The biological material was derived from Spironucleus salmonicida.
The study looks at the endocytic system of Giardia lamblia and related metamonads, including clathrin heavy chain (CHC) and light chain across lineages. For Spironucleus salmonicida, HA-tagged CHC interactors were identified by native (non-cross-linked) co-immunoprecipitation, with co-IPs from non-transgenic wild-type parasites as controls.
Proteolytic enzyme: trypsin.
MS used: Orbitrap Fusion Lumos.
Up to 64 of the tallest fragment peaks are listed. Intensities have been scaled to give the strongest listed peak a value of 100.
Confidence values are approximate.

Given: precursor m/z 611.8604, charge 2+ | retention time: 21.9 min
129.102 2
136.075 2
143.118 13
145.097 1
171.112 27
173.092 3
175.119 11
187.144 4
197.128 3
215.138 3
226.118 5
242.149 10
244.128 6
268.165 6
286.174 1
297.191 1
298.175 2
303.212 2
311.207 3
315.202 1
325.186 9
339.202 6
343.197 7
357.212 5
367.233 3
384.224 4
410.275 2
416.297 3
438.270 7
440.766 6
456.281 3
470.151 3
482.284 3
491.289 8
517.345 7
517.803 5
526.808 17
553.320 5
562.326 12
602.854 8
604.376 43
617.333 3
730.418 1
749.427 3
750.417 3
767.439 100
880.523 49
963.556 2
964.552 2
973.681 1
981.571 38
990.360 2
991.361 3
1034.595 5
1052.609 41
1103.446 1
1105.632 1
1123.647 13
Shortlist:
- VAATLYSTLKR: secure
Mods: none
Formula: C55H95N15O16
Error: -1.5 ppm
Backbone bonds with an ion: 10 of 10
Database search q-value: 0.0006
Precursor neutral mass: 1221.706 Da
Residues whose order the peaks leave open: none
Peak annotations:
129.102 2 n/a
136.075 2 immonium Y
143.118 13 a2
145.097 1 int AT-CO
171.112 27 b2
173.092 3 int AT
175.119 11 y1
187.144 4 int TL-CO
197.128 3 int TL-H2O
215.138 3 int TL
226.118 5 int AAT-H2O
242.149 10 b3
244.128 6 int AAT
268.165 6 int ATL-H2O
286.174 1 int ATL
297.191 1 n/a
298.175 2 n/a
303.212 2 y2
311.207 3 n/a
315.202 1 a4
325.186 9 b4-H2O
339.202 6 n/a
343.197 7 b4
357.212 5 int AATL
367.233 3 n/a
384.224 4 y6++
410.275 2 n/a
416.297 3 y3
438.270 7 b5-H2O
440.766 6 y7++
456.281 3 b5
470.151 3 n/a
482.284 3 y8-H2O++
491.289 8 y8++
517.345 7 y4
517.803 5 y9-H2O++
526.808 17 y9++
553.320 5 y10-H2O++
562.326 12 y10++
602.854 8 prec-H2O++
604.376 43 y5
617.333 3 n/a
730.418 1 n/a
749.427 3 y6-H2O
750.417 3 y6-NH3
767.439 100 y6
880.523 49 y7
963.556 2 y8-H2O
964.552 2 y8-NH3
973.681 1 n/a
981.571 38 y8
990.360 2 n/a
991.361 3 n/a
1034.595 5 y9-H2O
1052.609 41 y9
1103.446 1 n/a
1105.632 1 y10-H2O
1123.647 13 y10